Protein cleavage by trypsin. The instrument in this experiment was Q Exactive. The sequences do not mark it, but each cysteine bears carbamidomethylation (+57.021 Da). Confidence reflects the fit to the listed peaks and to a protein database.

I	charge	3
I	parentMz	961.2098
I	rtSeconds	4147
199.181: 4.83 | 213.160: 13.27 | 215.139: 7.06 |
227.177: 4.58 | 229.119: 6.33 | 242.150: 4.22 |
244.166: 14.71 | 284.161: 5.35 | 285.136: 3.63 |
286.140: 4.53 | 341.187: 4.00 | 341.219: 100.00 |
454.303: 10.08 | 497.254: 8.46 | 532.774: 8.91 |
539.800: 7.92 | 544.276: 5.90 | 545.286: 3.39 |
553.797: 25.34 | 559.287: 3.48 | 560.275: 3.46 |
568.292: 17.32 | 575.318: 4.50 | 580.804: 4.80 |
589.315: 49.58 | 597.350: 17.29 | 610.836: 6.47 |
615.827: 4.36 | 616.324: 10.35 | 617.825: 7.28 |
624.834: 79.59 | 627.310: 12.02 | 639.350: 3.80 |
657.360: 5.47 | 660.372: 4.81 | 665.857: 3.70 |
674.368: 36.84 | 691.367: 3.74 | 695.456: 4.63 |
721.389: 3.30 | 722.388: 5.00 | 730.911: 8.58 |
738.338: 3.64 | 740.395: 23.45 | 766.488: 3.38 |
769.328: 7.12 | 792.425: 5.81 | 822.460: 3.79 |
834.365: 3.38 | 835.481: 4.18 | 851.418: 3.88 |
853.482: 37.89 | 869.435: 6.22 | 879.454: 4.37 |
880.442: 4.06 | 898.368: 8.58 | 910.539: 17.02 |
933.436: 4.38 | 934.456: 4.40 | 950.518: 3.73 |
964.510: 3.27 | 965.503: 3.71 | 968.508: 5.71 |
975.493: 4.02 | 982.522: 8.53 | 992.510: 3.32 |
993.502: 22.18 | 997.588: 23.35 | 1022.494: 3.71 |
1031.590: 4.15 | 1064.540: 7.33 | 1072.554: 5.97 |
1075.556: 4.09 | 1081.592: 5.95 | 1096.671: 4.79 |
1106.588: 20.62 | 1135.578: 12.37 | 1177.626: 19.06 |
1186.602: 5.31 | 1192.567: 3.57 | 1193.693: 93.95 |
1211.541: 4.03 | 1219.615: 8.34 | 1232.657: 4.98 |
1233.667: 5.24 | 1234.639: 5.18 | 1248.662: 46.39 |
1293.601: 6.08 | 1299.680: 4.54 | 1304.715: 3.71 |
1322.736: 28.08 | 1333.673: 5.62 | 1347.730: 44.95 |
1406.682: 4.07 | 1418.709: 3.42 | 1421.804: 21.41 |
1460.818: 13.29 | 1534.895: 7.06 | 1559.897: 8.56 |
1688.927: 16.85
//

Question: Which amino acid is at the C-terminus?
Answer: Residue: lysine (K).

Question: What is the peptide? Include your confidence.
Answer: LIELHDASNIAAVIVEPVSGSAGAIIPPK
Probability: 0.99

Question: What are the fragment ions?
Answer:
- 199.181: a2
- 213.160: int. VI
- 227.177: b2
- 229.119: int. VE
- 242.150: int. AAV
- 244.166: y2
- 284.161: int. PVS
- 341.187: int. PVSG
- 341.219: y3
- 454.303: y4
- 497.254: b9^2
- 545.286: b10-NH3^2
- 553.797: b10^2
- 580.804: b11-NH3^2
- 589.315: b11^2
- 597.350: y13^2
- 615.827: b12-H2O^2
- 616.324: b12-NH3^2
- 624.834: b12^2
- 665.857: b13-NH3^2
- 674.368: b13^2
- 721.389: b6
- 730.911: b14^2
- 766.488: y8
- 792.425: b7
- 879.454: b8
- 910.539: y10
- 965.503: a9
- 975.493: b9-H2O
- 993.502: b9
- 1106.588: b10
- 1177.626: b11
- 1193.693: y13
- 1248.662: b12
- 1304.715: y14-H2O
- 1322.736: y14
- 1347.730: b13
- 1421.804: y15
- 1460.818: b14
- 1534.895: y16
- 1559.897: b15
- 1688.927: b16